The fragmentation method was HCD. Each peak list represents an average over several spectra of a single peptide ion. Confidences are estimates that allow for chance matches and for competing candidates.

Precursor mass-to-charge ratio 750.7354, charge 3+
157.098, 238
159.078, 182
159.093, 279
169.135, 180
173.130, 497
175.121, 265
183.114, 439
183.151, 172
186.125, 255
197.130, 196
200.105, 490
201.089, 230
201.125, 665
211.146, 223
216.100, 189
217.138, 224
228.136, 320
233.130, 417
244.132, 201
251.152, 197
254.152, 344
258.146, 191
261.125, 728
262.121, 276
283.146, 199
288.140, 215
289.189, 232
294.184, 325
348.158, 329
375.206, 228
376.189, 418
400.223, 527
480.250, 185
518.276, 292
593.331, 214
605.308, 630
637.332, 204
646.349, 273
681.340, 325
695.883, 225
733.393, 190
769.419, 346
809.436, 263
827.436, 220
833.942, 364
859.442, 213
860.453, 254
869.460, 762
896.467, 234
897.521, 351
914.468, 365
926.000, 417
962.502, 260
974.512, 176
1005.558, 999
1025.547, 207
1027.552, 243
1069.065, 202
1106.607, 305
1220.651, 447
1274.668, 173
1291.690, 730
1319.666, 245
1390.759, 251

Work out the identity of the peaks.
y_4 at 518.276, y_5 +Y at 681.340, y_6 +K at 809.436, y_8 +PV at 1005.558, y_9 +T at 1106.607, y_10 +N at 1220.651, y_11 +A at 1291.690, y_11^2+ at 646.349, y_12 +V at 1390.759, y_12^2+ at 695.883, y_13^2+ +F at 769.419, y_14^2+ +E at 833.942, y_15^2+ +A at 869.460, y_16^2+ +L at 926.000, y_18^2+ +AQ at 1025.547, y_19^2+ +S at 1069.065, b_2 +IS at 201.125, b_4 +AQ at 400.223, b_8 at 860.453, y_2-17 at 258.146, y_11-17 at 1274.668, b_2-18 at 183.114, b_3-18 at 254.152, a_2 at 173.130, int(SA) at 159.078, int(PV-28) at 169.135, int(PV) at 197.130, int(AQ) at 200.105, int(AE) at 201.089, int(NT) at 216.100, int(AEF) at 348.158, int(EFV) at 376.189, immonium W at 159.093

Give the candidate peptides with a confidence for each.
1) ISAQLAEFVANTPVKYGWQK | 0.99